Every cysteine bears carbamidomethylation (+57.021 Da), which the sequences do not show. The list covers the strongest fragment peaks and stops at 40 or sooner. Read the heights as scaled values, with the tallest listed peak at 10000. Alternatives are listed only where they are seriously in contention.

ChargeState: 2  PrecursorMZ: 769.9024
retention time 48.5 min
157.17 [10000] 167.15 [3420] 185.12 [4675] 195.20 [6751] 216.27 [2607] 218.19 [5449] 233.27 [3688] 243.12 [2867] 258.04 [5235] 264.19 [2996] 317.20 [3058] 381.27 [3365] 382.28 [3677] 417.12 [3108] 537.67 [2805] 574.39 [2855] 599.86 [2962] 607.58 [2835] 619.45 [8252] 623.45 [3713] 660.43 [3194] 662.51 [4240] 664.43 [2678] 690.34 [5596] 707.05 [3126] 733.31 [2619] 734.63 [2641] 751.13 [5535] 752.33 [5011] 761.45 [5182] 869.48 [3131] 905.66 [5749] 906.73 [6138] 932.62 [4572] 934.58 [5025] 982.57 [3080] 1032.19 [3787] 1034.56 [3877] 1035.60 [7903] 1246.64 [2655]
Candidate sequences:
#1 GHSVLLLEGHDYAK, very likely, 90%
PTMs: none | Molecular formula: C69H107N19O21 | Calculated monoisotopic mass: 1537.7889 Da | Bond coverage: 4 of 13 | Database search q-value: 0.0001 | Source protein: Glycerol-3-phosphate dehydrogenase (DR_1019, Q9RVK8) | Location: 45-58 | Order not shown by the fragments: G1-H2, S3-L6, L7-E8, G9-Y12, A13-K14
Fragment assignments:
167.15,a2
195.20,b2
218.19,y2
264.19,b3-H2O
381.27,y3 or b4
607.58,b6
690.34,y6
932.62,y8

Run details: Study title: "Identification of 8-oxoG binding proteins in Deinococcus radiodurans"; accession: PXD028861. The sample is from Deinococcus radiodurans R1 = ATCC 13939 = DSM 20539. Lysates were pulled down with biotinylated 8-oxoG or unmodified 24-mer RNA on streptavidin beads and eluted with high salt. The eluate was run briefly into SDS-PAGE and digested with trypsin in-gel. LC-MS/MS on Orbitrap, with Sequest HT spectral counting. Recorded for this sample: strain: R1 (ATCC 13939); material: whole-cell lysate; genotype: wild type; treatment: 8-oxoG-modified RNA bait; medium: TGY; time: harvested at OD600 0.8; extract: RNA affinity pull-down eluate. Cleavage enzyme: trypsin. Fragmentation: HCD. The fragment scans are low resolution (about ±0.5 m/z).